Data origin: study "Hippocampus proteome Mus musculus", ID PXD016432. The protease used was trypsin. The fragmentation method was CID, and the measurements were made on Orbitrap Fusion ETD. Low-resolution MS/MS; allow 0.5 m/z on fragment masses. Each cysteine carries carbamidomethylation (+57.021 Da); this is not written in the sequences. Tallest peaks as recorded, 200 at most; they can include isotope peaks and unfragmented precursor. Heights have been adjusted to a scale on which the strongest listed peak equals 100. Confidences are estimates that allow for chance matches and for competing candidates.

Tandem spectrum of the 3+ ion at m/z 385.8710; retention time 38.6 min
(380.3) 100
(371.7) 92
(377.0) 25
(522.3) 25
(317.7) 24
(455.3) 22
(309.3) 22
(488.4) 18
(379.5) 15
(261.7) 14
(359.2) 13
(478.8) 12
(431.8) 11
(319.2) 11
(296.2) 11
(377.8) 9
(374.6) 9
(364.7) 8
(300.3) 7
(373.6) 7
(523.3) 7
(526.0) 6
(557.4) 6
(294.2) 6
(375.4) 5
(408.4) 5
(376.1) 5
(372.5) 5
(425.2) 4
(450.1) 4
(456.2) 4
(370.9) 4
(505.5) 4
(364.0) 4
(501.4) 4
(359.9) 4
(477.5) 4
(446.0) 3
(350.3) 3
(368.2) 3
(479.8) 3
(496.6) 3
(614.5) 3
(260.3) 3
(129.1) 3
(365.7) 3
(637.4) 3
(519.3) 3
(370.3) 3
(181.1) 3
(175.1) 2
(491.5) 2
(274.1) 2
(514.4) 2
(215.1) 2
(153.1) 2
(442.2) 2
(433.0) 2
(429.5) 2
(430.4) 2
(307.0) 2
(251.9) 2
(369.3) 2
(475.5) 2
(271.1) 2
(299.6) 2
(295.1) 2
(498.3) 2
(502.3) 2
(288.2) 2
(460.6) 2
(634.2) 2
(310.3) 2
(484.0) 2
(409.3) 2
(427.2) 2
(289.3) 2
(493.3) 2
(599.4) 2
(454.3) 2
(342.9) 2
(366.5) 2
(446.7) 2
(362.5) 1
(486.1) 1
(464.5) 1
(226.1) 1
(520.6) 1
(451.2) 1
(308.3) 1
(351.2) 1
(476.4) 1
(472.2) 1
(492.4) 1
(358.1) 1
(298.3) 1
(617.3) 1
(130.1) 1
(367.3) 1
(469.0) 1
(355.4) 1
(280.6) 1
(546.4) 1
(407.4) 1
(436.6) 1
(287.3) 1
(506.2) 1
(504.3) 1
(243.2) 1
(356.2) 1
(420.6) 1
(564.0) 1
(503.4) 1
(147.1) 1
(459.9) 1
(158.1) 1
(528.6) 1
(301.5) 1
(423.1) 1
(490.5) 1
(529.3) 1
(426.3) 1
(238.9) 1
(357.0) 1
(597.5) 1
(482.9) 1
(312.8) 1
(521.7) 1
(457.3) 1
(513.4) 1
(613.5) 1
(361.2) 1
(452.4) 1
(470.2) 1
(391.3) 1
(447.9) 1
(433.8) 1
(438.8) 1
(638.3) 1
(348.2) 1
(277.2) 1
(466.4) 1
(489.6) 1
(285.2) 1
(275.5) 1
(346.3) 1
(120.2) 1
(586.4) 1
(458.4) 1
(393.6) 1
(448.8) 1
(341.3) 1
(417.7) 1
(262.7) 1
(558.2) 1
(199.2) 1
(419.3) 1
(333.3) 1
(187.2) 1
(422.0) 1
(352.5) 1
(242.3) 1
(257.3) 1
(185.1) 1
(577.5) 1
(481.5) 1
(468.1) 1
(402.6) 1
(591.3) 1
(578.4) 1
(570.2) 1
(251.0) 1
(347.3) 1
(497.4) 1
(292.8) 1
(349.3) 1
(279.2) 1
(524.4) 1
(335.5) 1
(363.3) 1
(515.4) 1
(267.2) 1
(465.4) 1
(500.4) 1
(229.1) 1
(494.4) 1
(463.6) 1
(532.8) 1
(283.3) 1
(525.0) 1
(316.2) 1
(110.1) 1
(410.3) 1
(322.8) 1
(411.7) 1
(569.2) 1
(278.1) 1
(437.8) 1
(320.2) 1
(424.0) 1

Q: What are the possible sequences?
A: (carb)-HLPKDPMFK
Probability correct: 0.90

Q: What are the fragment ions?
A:
522.3  y(4)
317.7  b(5)++
488.4  y(8)++
261.7  y(4)++
431.8  y(7)++ or b(7)++
319.2  y(5)++
523.3  y(4) isotope
425.2  y(3)
637.4  y(5)
519.3  b(4)
181.1  b(1)
153.1  a(1)
426.3  y(3) isotope
638.3  y(5) isotope

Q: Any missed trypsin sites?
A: 1, on the C-terminal side of K4.

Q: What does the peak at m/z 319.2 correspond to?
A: The ion at m/z 319.2 is y(5)++, corresponding to the last 5 residues (DPMFK), charge 2+.